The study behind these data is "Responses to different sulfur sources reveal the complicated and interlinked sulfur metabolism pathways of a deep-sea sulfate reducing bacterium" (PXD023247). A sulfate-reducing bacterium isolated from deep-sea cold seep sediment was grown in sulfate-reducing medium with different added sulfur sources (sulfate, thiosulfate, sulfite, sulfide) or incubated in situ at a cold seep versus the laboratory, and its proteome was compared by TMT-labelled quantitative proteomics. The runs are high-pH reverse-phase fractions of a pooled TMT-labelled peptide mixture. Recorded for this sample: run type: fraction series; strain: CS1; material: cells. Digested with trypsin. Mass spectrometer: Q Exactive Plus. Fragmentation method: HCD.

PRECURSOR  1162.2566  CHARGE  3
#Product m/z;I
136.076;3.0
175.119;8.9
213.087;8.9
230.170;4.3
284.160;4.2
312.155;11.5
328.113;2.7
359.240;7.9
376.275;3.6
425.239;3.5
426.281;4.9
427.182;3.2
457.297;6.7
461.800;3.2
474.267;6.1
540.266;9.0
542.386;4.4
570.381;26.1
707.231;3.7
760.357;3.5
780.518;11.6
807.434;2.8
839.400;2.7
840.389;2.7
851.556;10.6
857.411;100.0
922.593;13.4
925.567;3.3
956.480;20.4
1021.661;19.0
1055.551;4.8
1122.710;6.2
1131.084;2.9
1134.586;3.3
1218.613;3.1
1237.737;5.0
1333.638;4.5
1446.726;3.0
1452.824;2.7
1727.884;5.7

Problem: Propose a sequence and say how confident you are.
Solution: (+229.16)-LNIPIAAVTDTNC(+57.02)DPDVIDYVVPGNDDAIR (prob. 0.99)

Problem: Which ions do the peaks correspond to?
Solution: 136.08 Y immonium, 175.12 y(1), 213.09 int. DP, 230.17 cleaved tag, 312.16 int. PDV, 328.11 int. DPD, 359.24 y(3), 425.24 int. PDVI, 427.18 int. DPDV, 457.30 b(2), 474.27 y(4), 540.27 int. PDVID, 542.39 a(3), 570.38 b(3), 760.36 y(7), 780.52 b(5), 839.40 y(8)-18, 840.39 y(8)-17, 851.56 b(6), 857.41 y(8), 922.59 b(7), 956.48 y(9), 1021.66 b(8), 1055.55 y(10), 1122.71 b(9), 1218.61 y(11), 1237.74 b(10), 1333.64 y(12), 1446.73 y(13), 1452.82 b(12), 1727.88 b(14)

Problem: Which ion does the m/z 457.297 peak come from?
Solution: The identity of the m/z 457.297 peak is b(2): the first 2 residues (LN), charge 1+.

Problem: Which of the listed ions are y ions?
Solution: y1, y3, y4, y7, y8, y9, y10, y11, y12 and y13.